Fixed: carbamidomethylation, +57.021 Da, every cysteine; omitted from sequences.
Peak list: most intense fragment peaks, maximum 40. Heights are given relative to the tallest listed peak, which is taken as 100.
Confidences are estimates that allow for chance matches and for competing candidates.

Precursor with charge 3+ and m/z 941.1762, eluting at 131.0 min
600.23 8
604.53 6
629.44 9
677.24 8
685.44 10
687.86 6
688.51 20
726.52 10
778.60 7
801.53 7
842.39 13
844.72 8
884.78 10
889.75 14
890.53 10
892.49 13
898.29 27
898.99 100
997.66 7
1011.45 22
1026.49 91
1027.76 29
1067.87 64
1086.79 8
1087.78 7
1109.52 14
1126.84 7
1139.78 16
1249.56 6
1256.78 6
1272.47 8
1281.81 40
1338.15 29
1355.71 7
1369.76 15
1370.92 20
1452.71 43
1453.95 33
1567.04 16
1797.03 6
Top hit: AVLKGLANDGGLFIPSEIPQLPSGWIE - strong
Chemical formula: C131H205N31O38
Calculated mass: 2820.5062 Da
Mass error: +0.2 ppm
Share of listed intensity explained: 60%
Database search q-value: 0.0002
Observed mass: 2820.507 Da
Order not shown by the fragments: A1-L12, S16-E17, P19-Q20, P22-I26
Explained peaks: 688.51 (y(6)); 801.53 (y(7)); 1026.49 (y(9)); 1139.78 (y(10)); 1355.71 (y(12)); 1452.71 (y(13)); 1109.52 (b(12)); 1256.78 (b(13)); 1369.76 (b(14)); 685.44 (b(14)^2); 842.39 (b(17)^2); 898.99 (b(18)^2); 1011.45 (b(20)^2); 1067.87 (b(21)^2); 1338.15 (b(26)^2); 889.75 (b(18)-H2O^2)

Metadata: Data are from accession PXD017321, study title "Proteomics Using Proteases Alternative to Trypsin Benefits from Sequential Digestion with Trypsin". Derived from Schizosaccharomyces pombe OY26. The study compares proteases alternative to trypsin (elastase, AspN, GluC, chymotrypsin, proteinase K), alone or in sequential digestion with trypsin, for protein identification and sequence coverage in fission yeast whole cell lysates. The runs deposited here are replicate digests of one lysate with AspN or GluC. Sample conditions: strain: oy26; material: whole cell lysate; extract: in-gel digest with GluC. Protease for the digest: Glu-C. MS instrument: LTQ Orbitrap Elite | fragmentation: CID. Expect fragment mass errors of up to 0.5 m/z.